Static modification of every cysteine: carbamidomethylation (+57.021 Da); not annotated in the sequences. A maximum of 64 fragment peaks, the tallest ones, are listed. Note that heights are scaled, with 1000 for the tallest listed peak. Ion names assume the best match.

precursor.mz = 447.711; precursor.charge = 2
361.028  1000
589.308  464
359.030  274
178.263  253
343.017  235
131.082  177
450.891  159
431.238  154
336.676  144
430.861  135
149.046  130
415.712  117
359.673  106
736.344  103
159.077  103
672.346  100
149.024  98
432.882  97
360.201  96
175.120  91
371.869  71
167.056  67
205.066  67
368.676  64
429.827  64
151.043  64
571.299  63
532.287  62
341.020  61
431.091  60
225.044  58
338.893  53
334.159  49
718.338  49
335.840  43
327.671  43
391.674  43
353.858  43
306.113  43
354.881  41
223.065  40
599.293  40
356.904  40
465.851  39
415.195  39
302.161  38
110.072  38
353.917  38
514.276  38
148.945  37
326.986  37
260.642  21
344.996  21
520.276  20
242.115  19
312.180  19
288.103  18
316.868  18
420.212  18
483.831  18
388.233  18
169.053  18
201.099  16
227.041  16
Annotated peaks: 175.120 (y1+ +R); 360.201 (y3+ +GQ); 431.238 (y4+ +A); 532.287 (y5+ +T); 589.308 (y6+ +G); 736.344 (y7+ +M[Oxidation]); 368.676 (y7++); 159.077 (b2+ +SA); 306.113 (b3+ +M[Oxidation]); 514.276 (y5-H2O+); 571.299 (y6-H2O+); 672.346 (y7-CH4SO+); 718.338 (y7-H2O+); 336.676 (y7-CH4SO++); 359.673 (y7-H2O++); 242.115 (b3-CH4SO+); 288.103 (b3-H2O+); 131.082 (a2+); 415.712 (precursor-CH4SO++)
Peptide candidates:
1) SAM[Oxidation]GTAGQR (very strong, 99%)
Calculated mass: 893.4025 Da
Bond coverage: 6 of 8
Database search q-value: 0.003
Organism: Rhizobium etli
Precursor neutral mass: 893.407 Da
Peptide ends: one end was not made by the enzyme
Order not fixed by the main ion series: S1-A2, G7-Q8

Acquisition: The specimen is from Rhizobium etli CFN 42. Conditions of this sample: strain: CFN42; material: bacteroids from root nodules; setting: symbiosis with Phaseolus vulgaris; time: 18 days post-inoculation. Protease: trypsin. The instrument in this experiment was LTQ; ions were fragmented by HCD.